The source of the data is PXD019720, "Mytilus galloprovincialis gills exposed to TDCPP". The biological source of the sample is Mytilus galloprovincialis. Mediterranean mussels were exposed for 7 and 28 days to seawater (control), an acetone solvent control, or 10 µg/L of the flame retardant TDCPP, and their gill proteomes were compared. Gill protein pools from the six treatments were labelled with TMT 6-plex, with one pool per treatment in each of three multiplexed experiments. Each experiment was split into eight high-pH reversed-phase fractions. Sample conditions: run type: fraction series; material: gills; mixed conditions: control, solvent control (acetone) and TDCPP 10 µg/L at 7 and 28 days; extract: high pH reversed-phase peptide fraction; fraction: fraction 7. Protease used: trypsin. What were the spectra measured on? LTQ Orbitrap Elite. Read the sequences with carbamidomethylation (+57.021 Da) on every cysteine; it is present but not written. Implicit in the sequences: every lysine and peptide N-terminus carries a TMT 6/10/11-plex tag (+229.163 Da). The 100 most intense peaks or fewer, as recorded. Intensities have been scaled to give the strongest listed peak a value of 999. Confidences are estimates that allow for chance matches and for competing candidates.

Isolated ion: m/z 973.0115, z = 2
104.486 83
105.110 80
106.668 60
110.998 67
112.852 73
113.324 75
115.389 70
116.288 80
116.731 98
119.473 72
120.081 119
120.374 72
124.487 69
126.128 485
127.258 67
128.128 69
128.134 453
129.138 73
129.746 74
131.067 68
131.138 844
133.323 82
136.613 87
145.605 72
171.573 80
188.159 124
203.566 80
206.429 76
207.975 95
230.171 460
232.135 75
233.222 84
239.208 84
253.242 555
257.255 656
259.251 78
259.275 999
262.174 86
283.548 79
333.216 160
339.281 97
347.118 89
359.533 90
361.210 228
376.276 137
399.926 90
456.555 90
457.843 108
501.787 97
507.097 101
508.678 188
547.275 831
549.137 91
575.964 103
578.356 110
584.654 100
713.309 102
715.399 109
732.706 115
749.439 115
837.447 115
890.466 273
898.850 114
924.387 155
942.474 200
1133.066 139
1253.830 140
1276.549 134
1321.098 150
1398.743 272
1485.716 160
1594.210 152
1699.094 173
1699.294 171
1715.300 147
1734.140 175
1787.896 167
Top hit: MADPVFIGFCMAK - 99%
Mods: only the fixed ones | Molecular formula: C83[13C]8H143N17[15N]2O21S3 | Calculated mass: 1944.0077 Da | Precursor error: +0.4 ppm | Bond coverage: 6 of 12 | Measured neutral mass: 1944.008 Da
Ions assigned:
376.276  y(1)
578.356  y(3)
942.474  y(6)
1398.743  y(10)
361.210  b(1)
547.275  b(3)
890.466  b(6)
333.216  a(1)
120.081  imm(F)
230.171  cleaved tag
126.128  reporter
128.128  reporter
128.134  reporter
129.138  reporter
131.138  reporter